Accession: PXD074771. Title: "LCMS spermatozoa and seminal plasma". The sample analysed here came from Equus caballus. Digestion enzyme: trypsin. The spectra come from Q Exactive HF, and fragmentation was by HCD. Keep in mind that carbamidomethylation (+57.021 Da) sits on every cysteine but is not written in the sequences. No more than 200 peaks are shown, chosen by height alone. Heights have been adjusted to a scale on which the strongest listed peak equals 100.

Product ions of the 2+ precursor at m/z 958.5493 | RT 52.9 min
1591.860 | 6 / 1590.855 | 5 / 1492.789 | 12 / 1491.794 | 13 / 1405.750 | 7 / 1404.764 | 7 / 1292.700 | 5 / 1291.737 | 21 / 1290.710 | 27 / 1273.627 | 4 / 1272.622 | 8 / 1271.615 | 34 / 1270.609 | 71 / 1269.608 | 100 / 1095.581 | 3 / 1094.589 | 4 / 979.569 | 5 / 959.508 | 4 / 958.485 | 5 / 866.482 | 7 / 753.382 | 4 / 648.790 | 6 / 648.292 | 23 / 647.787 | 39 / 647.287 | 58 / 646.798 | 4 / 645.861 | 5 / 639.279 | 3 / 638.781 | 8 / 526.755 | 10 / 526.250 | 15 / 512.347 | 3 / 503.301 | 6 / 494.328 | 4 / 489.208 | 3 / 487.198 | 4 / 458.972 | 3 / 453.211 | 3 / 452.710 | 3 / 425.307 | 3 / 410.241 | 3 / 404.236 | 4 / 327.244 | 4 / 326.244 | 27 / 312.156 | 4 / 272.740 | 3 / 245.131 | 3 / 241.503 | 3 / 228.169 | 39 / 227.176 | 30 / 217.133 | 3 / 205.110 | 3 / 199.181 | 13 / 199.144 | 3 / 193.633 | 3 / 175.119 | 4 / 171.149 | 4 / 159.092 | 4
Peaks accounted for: 227.18 = b2+, 326.24 = b3+, 1290.71 = y11+, 199.18 = a2+, 1491.79 = y13+, 1492.79 = y13+ M+1, 866.48 = y7+, 1404.76 = y12+, 503.30 = y4+, 1591.86 = y14+ M+1, 1590.86 = y14+, 979.57 = y8+, 645.86 = y11++, 753.38 = y6+, 312.16 = internal PVD, 327.24 = b3+ M+1, 404.24 = y3+, 494.33 = b5-H2O+, 159.09 = imm W, 1094.59 = y9+, 425.31 = b4+, 512.35 = b5+
Ranking:
* LIVVSNPVDILSYVAWK | 99%
Mods: none
Elemental formula: C92H146N20O24
Precursor mass error: +1.1 ppm
Explained intensity: 27%
Cleavages seen: 11 of 16
Species: Equus caballus
Precursor neutral mass: 1915.084 Da
Order taken from the database: P7-V8, S12-Y13, A15-K17